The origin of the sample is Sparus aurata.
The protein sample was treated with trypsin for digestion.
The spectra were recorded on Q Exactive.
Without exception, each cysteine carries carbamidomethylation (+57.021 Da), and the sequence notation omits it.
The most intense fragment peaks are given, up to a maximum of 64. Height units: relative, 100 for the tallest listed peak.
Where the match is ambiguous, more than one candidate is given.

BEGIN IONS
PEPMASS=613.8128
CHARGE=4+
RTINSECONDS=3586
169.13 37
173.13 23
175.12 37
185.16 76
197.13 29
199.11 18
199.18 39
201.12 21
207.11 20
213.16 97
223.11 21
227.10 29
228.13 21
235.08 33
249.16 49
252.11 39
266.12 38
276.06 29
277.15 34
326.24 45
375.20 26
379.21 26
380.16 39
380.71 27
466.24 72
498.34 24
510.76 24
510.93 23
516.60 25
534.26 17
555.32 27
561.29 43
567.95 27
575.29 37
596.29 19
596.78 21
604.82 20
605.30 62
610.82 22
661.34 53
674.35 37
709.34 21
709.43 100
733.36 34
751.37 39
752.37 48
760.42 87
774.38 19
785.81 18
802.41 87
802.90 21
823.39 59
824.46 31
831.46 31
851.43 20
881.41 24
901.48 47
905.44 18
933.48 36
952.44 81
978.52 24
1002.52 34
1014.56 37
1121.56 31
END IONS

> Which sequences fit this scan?
1. GAHLSPTSPGPETVTSPSHGPVSPR (prob. 99%)

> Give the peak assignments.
{"175.12": "y1", "266.12": "b3", "375.20": "y7++", "379.21": "b4", "466.24": "b5", "510.76": "y10++", "516.60": "y15+++", "555.32": "y5", "561.29": "y11++", "567.95": "y17+++", "610.82": "y12++", "661.34": "y13++", "733.36": "b8-H2O", "751.37": "b8", "774.38": "y15++", "802.90": "y16++", "851.43": "y17++", "905.44": "b10", "933.48": "y9", "1121.56": "y11"}
Another precursor seems to contribute: VLLVQVQSGQR/2 at m/z 613.86, with b2 213.16, b3 326.24, y5 575.29, y6 674.35, y7 802.41, y8 901.48, y9 1014.56